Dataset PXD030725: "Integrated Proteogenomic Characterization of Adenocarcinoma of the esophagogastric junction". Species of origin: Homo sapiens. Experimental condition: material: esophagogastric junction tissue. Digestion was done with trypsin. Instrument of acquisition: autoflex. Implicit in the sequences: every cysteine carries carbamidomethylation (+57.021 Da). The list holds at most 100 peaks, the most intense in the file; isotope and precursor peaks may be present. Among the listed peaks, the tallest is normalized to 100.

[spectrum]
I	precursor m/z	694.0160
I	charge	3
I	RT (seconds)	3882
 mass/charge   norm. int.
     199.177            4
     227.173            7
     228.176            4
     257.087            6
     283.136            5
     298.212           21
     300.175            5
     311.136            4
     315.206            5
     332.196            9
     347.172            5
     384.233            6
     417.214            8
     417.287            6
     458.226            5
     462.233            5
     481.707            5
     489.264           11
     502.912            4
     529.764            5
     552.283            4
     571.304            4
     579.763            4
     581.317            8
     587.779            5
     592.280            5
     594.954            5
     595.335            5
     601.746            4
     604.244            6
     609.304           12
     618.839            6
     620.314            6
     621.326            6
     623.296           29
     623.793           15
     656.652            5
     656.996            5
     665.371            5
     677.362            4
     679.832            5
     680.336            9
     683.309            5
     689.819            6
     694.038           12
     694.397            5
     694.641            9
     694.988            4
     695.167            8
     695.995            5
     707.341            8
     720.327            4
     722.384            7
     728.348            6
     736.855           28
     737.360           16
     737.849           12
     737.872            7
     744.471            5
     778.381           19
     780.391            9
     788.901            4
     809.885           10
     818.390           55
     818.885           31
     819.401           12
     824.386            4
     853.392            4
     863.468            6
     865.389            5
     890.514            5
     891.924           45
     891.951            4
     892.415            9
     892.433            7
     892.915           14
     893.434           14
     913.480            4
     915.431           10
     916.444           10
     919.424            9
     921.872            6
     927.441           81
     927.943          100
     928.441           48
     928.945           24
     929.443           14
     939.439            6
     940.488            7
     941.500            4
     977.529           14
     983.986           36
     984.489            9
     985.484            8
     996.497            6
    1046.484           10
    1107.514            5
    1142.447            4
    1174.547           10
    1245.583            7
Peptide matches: {"ILAFYNLAQMHASGTGVMR": "99%"}
Chemical formula: C92H146N26O25S2 | Share of listed intensity explained: 61% | Bond coverage: 13 of 18 | Measured neutral mass: 2079.026 Da | Cleavage: one end was not made by the enzyme | Residues whose order the peaks leave open: G14-R19
Labelled peaks: 927.943 is y17²⁺ iso1 | 927.441 is y17²⁺ | 818.390 is y15²⁺ | 928.441 is y17²⁺ iso2 | 891.924 is y16²⁺ | 983.986 is y18²⁺ | 818.885 is y15²⁺ iso1 | 623.296 is y12²⁺ | 736.855 is y14²⁺ | 928.945 is y17²⁺ iso3 | 298.212 is b3 | 778.381 is y8 | 737.360 is y14²⁺ iso1 | 623.793 is y12²⁺ iso1 | 915.431 is y9 | 1046.484 is y10 | 1174.547 is y11 | 809.885 is y15-NH3²⁺ | 332.196 is int. LAF | 984.489 is y18²⁺ iso1 | 707.341 is y7 | 227.173 is b2 | 892.433 is y16²⁺ iso1 | 1245.583 is y12 | 722.384 is b6 | 620.314 is y6 | 728.348 is y14-NH3²⁺ | 587.779 is y11²⁺ | 462.233 is int. YNLA | 594.954 is y16³⁺ | 679.832 is y13²⁺ | 458.226 is y9²⁺ | 199.177 is a2 | 311.136 is int. FY